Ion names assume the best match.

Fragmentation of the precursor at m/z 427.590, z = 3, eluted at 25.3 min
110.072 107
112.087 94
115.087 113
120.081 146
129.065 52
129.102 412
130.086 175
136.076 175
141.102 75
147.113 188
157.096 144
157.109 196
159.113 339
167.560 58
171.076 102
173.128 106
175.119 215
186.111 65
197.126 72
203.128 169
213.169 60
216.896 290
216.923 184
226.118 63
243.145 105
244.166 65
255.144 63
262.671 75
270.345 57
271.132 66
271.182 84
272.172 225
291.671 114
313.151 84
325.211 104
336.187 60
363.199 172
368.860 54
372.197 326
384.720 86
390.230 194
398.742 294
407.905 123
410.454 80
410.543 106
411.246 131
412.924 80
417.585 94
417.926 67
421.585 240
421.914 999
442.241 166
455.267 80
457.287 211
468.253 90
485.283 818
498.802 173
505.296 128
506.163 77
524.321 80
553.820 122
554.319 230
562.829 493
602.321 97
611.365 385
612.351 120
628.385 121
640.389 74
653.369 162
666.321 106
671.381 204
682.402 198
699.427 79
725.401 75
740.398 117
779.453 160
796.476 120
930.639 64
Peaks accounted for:
m/z 175.119: y1+ +R
m/z 272.172: y2+ +P
m/z 271.182: y4++ +IR
m/z 628.385: y5+ +S
m/z 699.427: y6+ +A
m/z 796.476: y7+ +P
m/z 398.742: y7++
m/z 498.802: y9++ +SL
m/z 562.829: y10++ +Q
m/z 372.197: b3+ +RQS
m/z 485.283: b4+ +L
m/z 243.145: b4++
m/z 291.671: b5++ +P
m/z 653.369: b6+ +A
m/z 740.398: b7+ +S
m/z 505.296: b9++ +IR
m/z 553.820: b10++ +P
m/z 157.109: y1-H2O+
m/z 255.144: y2-NH3+
m/z 411.246: y3-NH3+
m/z 262.671: y4-NH3++
m/z 611.365: y5-NH3+
m/z 682.402: y6-NH3+
m/z 779.453: y7-NH3+
m/z 390.230: y7-NH3++
m/z 554.319: y10-NH3++
m/z 468.253: b4-NH3+
m/z 457.287: a4+
m/z 421.585: precursor-H2O+++
m/z 421.914: precursor-NH3+++
m/z 112.087: immonium R-NH3
Top hit: RQSLPASIRPR - 0.99
Elemental formula: C54H97N21O15 | Calculated mass: 1279.7473 Da | Matched intensity: 56% | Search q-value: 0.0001 | From protein: MAP7 domain-containing protein 1 (Map7d1, A2AJI0) | Measured neutral mass: 1279.748 Da

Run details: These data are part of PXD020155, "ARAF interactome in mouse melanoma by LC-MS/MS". Sample: Mus musculus. The peptides come from proteins digested with trypsin. Precursors were fragmented using HCD; instrument: Q Exactive HF-X.